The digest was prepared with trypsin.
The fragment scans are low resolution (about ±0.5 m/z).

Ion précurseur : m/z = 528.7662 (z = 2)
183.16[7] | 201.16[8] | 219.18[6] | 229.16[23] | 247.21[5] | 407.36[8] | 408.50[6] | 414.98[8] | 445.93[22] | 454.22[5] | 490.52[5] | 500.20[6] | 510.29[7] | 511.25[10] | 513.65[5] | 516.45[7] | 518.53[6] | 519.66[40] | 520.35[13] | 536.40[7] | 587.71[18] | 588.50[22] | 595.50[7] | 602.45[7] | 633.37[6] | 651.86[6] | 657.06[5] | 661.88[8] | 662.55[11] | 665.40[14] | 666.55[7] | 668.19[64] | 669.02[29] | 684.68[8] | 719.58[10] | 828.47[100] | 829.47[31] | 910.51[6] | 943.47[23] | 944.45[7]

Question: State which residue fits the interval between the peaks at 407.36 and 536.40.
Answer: Measured gap 129.04 versus residue mass 129.04: a match to glutamate (E).

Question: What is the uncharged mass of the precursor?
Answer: Result 1055.518 Da; calc: (m/z − 1.00728) × 2.

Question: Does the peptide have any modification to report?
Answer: No, none to report.

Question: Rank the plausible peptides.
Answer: IDYEEFLK (prob. 99%)

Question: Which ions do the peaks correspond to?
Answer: 201.16: a2 | 229.16: b2 | 407.36: y3 | 414.98: y6++ | 519.66: parent-H2O++ | 536.40: y4 | 665.40: y5 | 666.55: y5 iso1 | 828.47: y6 | 829.47: y6 iso1 | 910.51: b7 | 943.47: y7 | 944.45: y7 iso1